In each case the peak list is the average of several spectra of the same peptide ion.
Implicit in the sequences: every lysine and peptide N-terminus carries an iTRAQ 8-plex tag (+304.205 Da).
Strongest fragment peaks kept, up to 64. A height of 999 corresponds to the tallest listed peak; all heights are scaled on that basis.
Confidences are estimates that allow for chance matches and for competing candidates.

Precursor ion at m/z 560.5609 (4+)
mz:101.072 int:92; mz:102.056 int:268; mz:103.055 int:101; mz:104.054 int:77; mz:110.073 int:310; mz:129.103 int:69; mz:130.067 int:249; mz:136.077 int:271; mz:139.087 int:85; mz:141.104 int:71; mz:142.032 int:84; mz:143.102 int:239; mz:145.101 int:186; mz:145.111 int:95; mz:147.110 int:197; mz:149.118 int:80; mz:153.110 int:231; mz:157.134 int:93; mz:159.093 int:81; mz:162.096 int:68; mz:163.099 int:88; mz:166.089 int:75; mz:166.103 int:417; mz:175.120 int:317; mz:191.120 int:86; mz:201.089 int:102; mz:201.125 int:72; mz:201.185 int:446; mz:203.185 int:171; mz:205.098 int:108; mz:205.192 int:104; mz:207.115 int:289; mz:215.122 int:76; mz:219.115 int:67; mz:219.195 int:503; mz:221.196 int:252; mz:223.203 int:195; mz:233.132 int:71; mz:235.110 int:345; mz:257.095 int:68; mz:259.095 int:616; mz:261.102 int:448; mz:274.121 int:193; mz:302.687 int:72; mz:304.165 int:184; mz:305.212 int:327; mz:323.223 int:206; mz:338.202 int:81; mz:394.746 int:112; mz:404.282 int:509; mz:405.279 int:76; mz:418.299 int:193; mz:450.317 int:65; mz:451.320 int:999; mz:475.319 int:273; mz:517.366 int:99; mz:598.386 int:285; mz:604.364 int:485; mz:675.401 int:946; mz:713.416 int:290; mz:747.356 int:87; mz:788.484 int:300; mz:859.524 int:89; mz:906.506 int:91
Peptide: VAEAIAASFGSFADFK
P(correct): 99%
PTMs: only the fixed ones
Monoisotopic mass: 2238.2146 Da
Share of listed intensity explained: 35%
Backbone bonds with an ion: 9 of 15
Taxon: Escherichia coli
What each peak is:
451.320  y1
598.386  y2
713.416  y3
404.282  b1
475.319  b2
604.364  b3
675.401  b4
788.484  b5
859.524  b6
102.056  E immonium
305.212  intact tag
405.279  b1 isotope

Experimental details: The biological source of the sample is Escherichia coli. Fragmentation was done with HCD.